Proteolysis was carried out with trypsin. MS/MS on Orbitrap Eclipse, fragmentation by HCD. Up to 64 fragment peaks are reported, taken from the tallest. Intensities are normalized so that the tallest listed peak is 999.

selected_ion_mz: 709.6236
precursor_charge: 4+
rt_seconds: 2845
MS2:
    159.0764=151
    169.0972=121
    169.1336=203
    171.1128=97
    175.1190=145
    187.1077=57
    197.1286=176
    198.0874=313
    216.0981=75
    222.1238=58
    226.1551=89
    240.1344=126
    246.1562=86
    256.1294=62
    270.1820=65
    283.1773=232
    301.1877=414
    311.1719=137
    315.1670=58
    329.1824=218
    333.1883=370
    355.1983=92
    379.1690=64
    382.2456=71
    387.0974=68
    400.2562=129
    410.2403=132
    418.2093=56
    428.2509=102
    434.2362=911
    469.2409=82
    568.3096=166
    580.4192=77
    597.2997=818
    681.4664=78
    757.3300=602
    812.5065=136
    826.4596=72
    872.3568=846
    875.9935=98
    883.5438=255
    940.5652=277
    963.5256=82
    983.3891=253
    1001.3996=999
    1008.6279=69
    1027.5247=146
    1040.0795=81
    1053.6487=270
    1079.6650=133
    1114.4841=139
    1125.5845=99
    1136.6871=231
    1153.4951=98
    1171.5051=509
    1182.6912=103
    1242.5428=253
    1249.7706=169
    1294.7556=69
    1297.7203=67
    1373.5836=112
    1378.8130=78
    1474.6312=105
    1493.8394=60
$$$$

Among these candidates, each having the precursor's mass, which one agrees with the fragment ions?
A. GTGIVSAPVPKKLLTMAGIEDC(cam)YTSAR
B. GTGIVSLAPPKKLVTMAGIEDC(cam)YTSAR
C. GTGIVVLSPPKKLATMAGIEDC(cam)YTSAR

Candidate A. Count the b and y ions that match: 21 for A, 19 for B and 19 for C.

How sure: very high
Ions assigned: {"159.0764": "b2", "169.0972": "AP internal", "169.1336": "PV-CO internal", "171.1128": "GI internal", "175.1190": "y1", "187.1077": "VS internal", "197.1286": "PV internal", "198.0874": "b3-H2O", "216.0981": "b3", "226.1551": "PK internal", "246.1562": "y2", "256.1294": "SAP internal", "270.1820": "GIV internal", "301.1877": "a4", "311.1719": "b4-H2O", "329.1824": "b4", "333.1883": "y3", "355.1983": "VSAP internal", "379.1690": "y6++", "400.2562": "a5", "410.2403": "b5-H2O", "428.2509": "b5", "434.2362": "y4", "568.3096": "b7-H2O", "580.4192": "PKKLL internal", "597.2997": "y5", "681.4664": "PKKLLT internal", "757.3300": "y6", "872.3568": "y7", "983.3891": "y8-H2O", "1001.3996": "y8", "1027.5247": "y18++", "1040.0795": "b21++", "1114.4841": "y9", "1125.5845": "y20++", "1153.4951": "y10-H2O", "1171.5051": "y10", "1242.5428": "y11", "1373.5836": "y12", "1474.6312": "y13"}